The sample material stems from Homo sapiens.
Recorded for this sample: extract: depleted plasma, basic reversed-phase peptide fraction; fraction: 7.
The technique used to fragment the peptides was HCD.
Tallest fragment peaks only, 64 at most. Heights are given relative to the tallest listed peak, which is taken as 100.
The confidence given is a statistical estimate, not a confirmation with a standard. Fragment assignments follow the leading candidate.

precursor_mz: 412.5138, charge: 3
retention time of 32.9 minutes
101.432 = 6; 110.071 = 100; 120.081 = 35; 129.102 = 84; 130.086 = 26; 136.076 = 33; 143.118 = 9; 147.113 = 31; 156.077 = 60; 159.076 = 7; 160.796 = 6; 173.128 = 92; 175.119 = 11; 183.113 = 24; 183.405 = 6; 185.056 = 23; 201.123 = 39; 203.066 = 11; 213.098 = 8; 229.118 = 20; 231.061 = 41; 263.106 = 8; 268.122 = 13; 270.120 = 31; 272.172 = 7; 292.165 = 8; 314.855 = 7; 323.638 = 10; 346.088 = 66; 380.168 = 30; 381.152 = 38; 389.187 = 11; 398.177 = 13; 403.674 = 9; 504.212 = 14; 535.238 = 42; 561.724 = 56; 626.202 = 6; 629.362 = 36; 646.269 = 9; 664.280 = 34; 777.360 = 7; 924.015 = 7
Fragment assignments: 156.077 = y1 +H; 213.098 = y2 +G; 270.120 = y3 +G; 398.177 = y4 +Q; 535.238 = y5 +H; 268.122 = y5^2+; 664.280 = y6 +E; 777.360 = y7 +L; 389.187 = y7^2+; 504.212 = y9^2+ +DD; 561.724 = y10^2+ +D; 229.118 = b2 +LD; 380.168 = y4-H2O; 381.152 = y4-NH3; 646.269 = y6-H2O; 323.638 = y6-H2O^2+; 201.123 = a2; 203.066 = int(DD-CO); 231.061 = int(DD); 346.088 = int(DDD); 110.071 = immonium H
Peptide call: LDDDLEHQGGH - 99%
PTMs: none; Elemental formula: C50H74N16O21; Monoisotopic mass: 1234.5214 Da; Error: -1.5 ppm; Intensity explained: 58%; From protein: Kininogen-1 (KNG1, P01042); Position in protein: 479-489; Observed mass: 1234.520 Da